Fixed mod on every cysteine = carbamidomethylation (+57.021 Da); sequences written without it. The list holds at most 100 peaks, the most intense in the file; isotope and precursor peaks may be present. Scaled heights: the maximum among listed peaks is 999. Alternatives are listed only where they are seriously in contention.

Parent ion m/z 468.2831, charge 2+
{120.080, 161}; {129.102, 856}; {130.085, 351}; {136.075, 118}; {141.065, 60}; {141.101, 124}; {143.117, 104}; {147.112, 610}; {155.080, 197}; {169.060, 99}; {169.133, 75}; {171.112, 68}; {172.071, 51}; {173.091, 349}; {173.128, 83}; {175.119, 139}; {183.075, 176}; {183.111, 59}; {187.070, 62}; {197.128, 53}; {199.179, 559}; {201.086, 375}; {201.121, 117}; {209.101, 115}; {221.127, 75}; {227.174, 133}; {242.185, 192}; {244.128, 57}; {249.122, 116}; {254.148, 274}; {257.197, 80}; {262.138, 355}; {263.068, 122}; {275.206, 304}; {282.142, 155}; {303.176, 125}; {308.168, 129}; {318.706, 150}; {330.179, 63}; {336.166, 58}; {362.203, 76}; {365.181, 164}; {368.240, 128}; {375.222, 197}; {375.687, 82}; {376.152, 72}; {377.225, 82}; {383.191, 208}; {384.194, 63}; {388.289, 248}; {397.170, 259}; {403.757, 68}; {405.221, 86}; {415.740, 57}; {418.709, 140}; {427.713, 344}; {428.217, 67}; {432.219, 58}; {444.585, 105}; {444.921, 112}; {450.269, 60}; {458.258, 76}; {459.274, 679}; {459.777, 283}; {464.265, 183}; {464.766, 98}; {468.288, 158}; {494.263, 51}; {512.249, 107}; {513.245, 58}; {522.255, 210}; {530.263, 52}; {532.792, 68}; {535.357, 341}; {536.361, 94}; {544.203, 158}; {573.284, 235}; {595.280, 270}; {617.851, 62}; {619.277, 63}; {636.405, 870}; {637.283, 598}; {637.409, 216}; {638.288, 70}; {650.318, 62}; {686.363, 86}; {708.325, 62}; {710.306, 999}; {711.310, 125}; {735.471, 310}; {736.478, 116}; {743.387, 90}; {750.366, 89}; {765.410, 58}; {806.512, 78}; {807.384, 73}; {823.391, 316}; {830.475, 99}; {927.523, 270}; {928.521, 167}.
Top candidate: EAVTFLKK
Estimated confidence: 99%
Mods: none
Calculated mass: 934.5488 Da
Mass error: +3.1 ppm
Backbone bonds with an ion: 7 of 7
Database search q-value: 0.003
Observed mass: 934.552 Da
Residues the ladder does not order: none
Ion assignments: 120.08 [immonium F], 129.10 [y1-H2O], 130.09 [y1-NH3], 147.11 [y1], 173.09 [a2], 183.08 [b2-H2O], 201.09 [b2], 257.20 [y2-H2O], 275.21 [y2], 282.14 [b3-H2O], 318.71 [y5^2], 362.20 [int TFL], 368.24 [y6^2], 383.19 [b4-H2O], 384.19 [b4-H2O 13C], 388.29 [y3], 403.76 [y7^2], 459.27 [precursor-H2O^2], 459.78 [precursor-H2O^2 13C], 530.26 [b5-H2O], 535.36 [y4], 536.36 [y4 13C], 636.41 [y5], 637.41 [y5 13C], 735.47 [y6], 736.48 [y6 13C], 806.51 [y7]

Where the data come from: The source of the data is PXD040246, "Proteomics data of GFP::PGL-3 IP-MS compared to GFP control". Sample organism: Caenorhabditis elegans. Sample conditions: material: embryos; treatment: heat stress (26 °C); extract: GFP-Trap immunoprecipitation. Proteolytic enzyme: trypsin. Setup: Orbitrap Exploris 480, HCD.